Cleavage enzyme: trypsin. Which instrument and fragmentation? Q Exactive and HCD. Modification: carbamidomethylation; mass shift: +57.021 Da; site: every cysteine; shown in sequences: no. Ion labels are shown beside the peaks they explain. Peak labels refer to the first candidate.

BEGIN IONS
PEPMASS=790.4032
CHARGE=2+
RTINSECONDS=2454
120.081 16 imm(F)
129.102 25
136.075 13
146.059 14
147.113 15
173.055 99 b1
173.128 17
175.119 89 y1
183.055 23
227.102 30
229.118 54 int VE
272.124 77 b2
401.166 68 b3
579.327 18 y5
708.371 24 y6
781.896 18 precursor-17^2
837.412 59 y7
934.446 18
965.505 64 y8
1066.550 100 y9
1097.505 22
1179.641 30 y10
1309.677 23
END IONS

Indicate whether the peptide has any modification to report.
Modified: yes (carbamylation on the N-terminus).

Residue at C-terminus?
Residue: arginine (R).

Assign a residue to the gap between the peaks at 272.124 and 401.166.
gap=129.042; residue=glutamate (E); residue mass=129.043

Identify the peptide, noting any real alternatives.
[+43.0058]-EVELTKEESGFLR, 0.90

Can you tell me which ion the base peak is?
m/z 1066.550 represents y9, namely the last 9 residues (TKEESGFLR), charge 1+.